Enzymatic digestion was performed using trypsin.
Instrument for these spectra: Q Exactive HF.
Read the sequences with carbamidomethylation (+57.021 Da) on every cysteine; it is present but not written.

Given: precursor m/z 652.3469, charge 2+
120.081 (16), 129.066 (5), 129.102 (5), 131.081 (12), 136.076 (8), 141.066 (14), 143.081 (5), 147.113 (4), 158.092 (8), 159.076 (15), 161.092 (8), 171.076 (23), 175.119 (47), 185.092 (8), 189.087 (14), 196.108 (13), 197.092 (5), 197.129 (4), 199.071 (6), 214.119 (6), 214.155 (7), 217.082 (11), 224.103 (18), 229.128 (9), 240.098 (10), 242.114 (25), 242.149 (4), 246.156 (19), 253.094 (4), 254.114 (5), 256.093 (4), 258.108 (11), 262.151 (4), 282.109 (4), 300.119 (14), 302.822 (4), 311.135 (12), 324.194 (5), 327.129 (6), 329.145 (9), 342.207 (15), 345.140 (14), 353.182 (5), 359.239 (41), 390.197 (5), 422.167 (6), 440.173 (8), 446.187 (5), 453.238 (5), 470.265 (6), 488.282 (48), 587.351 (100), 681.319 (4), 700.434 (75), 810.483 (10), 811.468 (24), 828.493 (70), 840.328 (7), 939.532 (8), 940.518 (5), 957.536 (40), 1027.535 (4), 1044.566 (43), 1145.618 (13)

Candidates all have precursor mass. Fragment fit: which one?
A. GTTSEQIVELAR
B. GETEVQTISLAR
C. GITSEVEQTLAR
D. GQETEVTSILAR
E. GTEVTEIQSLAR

It is A, GTTSEQIVELAR.

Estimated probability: 0.99
Fragment matches:
587.351: y5
700.434: y6
828.493: y7
488.282: y4
175.119: y1
1044.566: y9
359.239: y3
957.536: y8
242.114: b3-H2O
811.468: y7-NH3
171.076: internal-TS-H2O
246.156: y2
159.076: b2
189.087: internal-TS
345.140: internal-SEQ
141.066: b2-H2O
1145.618: y10
131.081: a2
258.108: internal-EQ
217.082: internal-SE
810.483: y7-H2O
240.098: internal-EQ-H2O
229.128: y2-NH3
329.145: b4-H2O
158.092: y1-NH3
939.532: y8-H2O
161.092: internal-TS-CO
214.155: internal-QI-CO
199.071: internal-SE-H2O
327.129: internal-SEQ-H2O
446.187: internal-TSEQ
1027.535: y9-NH3
242.149: internal-QI